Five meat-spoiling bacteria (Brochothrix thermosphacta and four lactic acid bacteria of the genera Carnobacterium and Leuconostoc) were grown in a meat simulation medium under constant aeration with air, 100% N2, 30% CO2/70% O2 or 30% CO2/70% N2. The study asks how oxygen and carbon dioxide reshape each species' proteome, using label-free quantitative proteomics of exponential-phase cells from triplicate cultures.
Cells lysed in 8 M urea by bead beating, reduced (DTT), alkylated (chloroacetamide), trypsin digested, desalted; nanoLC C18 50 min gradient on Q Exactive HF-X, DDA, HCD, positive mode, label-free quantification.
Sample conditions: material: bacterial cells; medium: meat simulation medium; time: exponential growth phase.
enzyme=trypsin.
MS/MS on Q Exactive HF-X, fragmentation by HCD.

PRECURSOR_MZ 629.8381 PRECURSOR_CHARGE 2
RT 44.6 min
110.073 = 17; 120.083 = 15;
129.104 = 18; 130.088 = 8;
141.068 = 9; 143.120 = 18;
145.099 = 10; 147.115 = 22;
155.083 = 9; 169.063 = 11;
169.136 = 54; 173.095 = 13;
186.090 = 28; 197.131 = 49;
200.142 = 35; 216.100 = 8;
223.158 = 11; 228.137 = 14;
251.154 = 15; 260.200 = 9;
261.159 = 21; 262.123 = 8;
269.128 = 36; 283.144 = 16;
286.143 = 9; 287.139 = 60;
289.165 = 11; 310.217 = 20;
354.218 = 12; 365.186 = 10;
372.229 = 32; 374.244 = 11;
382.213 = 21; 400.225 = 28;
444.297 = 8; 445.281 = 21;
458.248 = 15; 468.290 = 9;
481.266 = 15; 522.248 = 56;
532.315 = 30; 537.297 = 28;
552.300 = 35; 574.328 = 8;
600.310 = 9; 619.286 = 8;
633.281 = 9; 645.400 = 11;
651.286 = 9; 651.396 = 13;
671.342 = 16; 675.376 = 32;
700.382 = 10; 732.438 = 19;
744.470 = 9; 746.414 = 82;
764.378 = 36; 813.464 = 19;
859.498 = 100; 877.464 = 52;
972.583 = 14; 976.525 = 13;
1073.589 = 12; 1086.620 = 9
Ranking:
  ANPVILEPMM(+15.99)K (confidence 0.50)
  ANPVILEPM(+15.99)MK (confidence 0.50)
The site of the modification is ambiguous.
Assignments (first sequence): y4 = 522.248, y7 = 877.464, y6 = 764.378, y9++ = 537.297, b2 = 186.090, y1 = 147.115, b4 = 382.213, internal-PVI = 310.217, y7-CH4SO = 813.464, y1-H2O = 129.104, b3 = 283.144, y4-CH4SO = 458.248, y8 = 976.525, y9 = 1073.589, a4 = 354.218, b2-NH3 = 169.063, b4-NH3 = 365.186, y6-CH4SO = 700.382, y5 = 651.286, y5-H2O = 633.281, y1-NH3 = 130.088